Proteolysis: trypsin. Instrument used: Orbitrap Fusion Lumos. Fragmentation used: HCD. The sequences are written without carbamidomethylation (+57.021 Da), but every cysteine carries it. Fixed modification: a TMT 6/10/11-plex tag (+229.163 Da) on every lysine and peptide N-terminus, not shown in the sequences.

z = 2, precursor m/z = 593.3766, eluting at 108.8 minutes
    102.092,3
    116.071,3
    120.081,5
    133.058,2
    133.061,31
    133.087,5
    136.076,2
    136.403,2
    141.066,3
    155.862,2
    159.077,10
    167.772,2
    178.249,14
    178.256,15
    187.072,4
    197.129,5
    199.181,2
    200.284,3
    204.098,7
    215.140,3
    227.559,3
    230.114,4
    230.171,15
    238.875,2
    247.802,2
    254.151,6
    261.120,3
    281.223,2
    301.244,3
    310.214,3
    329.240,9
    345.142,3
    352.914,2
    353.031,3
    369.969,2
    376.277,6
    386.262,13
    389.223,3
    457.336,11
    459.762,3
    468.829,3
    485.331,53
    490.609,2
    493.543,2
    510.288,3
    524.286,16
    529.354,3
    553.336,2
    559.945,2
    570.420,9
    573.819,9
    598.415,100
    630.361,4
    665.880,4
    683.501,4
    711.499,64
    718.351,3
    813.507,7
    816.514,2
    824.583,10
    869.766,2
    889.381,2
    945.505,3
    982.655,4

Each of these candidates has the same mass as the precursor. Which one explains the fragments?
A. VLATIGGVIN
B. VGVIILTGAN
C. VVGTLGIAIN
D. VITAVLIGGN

The answer is VGVIILTGAN, option B.

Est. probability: 99%
Peak annotations: 133.061 -> y1+; 204.098 -> y2+; 261.120 -> y3+; 329.240 -> b1+; 386.262 -> b2+; 485.331 -> b3+; 598.415 -> b4+; 711.499 -> b5+; 824.583 -> b6+; 982.655 -> b8+; 187.072 -> y2-NH3+; 345.142 -> y4-NH3+; 301.244 -> a1+; 457.336 -> a3+; 570.420 -> a4+; 683.501 -> a5+; 141.066 -> int. TG-H2O; 159.077 -> int. TG; 197.129 -> int. LT-H2O; 215.140 -> int. LT; 230.114 -> int. TGA; 230.171 -> cleaved tag